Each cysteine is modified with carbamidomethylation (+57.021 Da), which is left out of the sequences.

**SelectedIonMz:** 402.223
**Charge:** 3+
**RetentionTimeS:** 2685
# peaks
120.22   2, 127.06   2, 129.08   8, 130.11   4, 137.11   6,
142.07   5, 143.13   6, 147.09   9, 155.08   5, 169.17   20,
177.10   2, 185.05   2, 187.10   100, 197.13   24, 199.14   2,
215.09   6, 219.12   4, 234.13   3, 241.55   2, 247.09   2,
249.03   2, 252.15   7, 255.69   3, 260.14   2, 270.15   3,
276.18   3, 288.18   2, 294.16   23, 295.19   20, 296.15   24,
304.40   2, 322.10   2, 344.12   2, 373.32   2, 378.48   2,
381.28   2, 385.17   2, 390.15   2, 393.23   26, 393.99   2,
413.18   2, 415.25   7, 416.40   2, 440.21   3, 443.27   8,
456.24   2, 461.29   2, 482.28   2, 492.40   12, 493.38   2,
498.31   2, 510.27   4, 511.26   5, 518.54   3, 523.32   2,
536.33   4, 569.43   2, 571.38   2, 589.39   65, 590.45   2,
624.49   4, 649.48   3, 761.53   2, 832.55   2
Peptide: APGFAHLAGLDK[Label:13C(6)15N(2)]
Confidence: 0.90
Modified residues: a heavy SILAC label on K12
Calculated mass: 1203.6492 Da
Bond coverage: 8 of 11
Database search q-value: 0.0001
Taxon: Homo sapiens
Order taken from the database: A1-P2, G3-F4, G9-L10
Matched peaks: {"187.10": "b4^2+", "169.17": "b2", "252.15": "y2-18", "137.11": "y1-18", "511.26": "y5", "155.08": "y1", "624.49": "y6", "270.15": "y2", "440.21": "y4", "120.22": "imm F", "373.32": "b4", "381.28": "y7^2+", "761.53": "y7"}

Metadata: The sample comes from Homo sapiens. Sample conditions: strain: HEK293 Flp-In T-REx; material: whole cell lysate; medium: SILAC DMEM high glucose with 10% dialyzed FBS; time: 72 h after siRNA transfection; silac mix: TRABD siRNA versus non-targeting siRNA. Enzyme: trypsin. Which instrument and fragmentation? Orbitrap Ascend and HCD. Expect fragment mass errors of up to 0.5 m/z.